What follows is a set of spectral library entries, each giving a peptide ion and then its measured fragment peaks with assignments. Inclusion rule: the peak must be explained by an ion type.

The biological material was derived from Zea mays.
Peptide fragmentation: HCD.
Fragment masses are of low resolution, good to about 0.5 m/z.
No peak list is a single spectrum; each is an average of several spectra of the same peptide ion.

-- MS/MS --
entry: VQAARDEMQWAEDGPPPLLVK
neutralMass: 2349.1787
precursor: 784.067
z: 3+
MZ                     Relative intensity (%) label
--------------------------------------------------------------------
130.17                 27                     y1-17
147.14                 18                     y1
159.12                 82                     immonium W
228.23                 18                     b2
382.33                 17                     y7^2
569.48                 17                     y5
608.47                 19                     b10^2
643.67                 14                     b11^2
666.51                 40                     y6
763.60                 57                     y7
764.54                 22                     y7 13C
770.43                 21                     b7
820.62                 69                     y8
821.67                 23                     y8 13C
901.47                 23                     b8
902.47                 14                     b8 13C
918.62                 15                     y9-17
935.59                 45                     y9
936.61                 18                     y9 13C
1001.58                20                     a9
1029.59                100                    b9
1030.55                42                     b9 13C
1046.66                15                     y10-18
1064.66                36                     y10
1065.62                18                     y10 13C
1135.72                20                     y11
1136.66                14                     y11 13C
1215.61                15                     b10
Conf.: secure, 99%

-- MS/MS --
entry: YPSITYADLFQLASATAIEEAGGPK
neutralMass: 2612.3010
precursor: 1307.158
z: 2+
MZ                     Relative intensity (%) label
--------------------------------------------------------------------
244.19                 22                     y2
301.29                 23                     y3
330.21                 34                     b3-18
348.24                 27                     b3
358.27                 44                     y4
429.35                 40                     y5
433.38                 20                     a4
443.36                 22                     b4-18
544.30                 32                     b5-18
558.38                 38                     y6
562.46                 28                     b5
687.43                 43                     y7
800.63                 24                     y8
871.52                 32                     y9
911.49                 37                     b8
912.53                 20                     b8 13C
972.66                 44                     y10
1043.66                38                     y11
1130.65                83                     y12
1131.70                42                     y12 13C
1201.70                100                    y13
1202.69                53                     y13 13C
1314.81                57                     y14
1315.82                33                     y14 13C
1425.90                25                     y15-17
1426.81                24                     y15-17 13C
1442.84                48                     y15
1443.87                25                     y15 13C
1589.93                68                     y16
1590.91                44                     y16 13C
1703.04                22                     y17
1817.94                23                     y18
1818.95                20                     y18 13C
1888.93                19                     y19
Conf.: secure, 99%

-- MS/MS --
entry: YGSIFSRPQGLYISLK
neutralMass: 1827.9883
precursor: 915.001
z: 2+
MZ                     Relative intensity (%) label
--------------------------------------------------------------------
120.12                 58                     immonium F
129.13                 100                    y1-18
147.15                 66                     y1
242.16                 34                     y2-18
260.11                 38                     y2
308.11                 27                     b3
347.23                 71                     y3
403.14                 25                     b4-18
460.29                 31                     y4
603.97                 33                     b11^2
685.53                 42                     b12^2
811.40                 27                     b7
906.25                 37                     prec-18^2
921.40                 26                     y8
1206.55                42                     b11
1207.44                25                     b11 13C
1369.63                46                     b12
1370.67                28                     b12 13C
1454.73                44                     a13
1482.78                34                     b13
Conf.: secure, 99%